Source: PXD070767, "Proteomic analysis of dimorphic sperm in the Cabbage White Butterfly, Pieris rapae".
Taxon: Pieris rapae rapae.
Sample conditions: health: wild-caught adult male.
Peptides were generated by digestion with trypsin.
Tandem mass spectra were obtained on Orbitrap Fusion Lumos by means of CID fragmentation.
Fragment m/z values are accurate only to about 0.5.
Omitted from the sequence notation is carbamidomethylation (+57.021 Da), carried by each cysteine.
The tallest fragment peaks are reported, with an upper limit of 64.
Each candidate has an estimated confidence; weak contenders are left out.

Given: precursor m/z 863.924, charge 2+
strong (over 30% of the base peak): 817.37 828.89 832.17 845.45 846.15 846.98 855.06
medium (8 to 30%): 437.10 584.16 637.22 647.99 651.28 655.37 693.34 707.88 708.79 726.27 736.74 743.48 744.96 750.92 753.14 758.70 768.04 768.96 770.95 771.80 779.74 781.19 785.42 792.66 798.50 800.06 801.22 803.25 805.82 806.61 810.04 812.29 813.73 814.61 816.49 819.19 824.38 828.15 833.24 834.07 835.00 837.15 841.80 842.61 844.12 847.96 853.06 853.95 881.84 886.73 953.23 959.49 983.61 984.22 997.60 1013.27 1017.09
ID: DAPLSDMSALAAFYVR
ID confidence: high
PTMs: none; Elemental formula: C77H119N19O24S; Intensity explained: 12%; Bond coverage: 6 of 15; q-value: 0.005; From protein: Fatty acid synthase (PIBRA_LOCUS5746, A0A9P0TIK1); Residues: 2153-2168; Precursor neutral mass: 1725.833 Da
Assignments: y3 (437.10) | y4 (584.16) | y5 (655.37) | y6 (726.27) | y9 (997.60) | b8 (817.37) | precursor-H2O(2+) (855.06)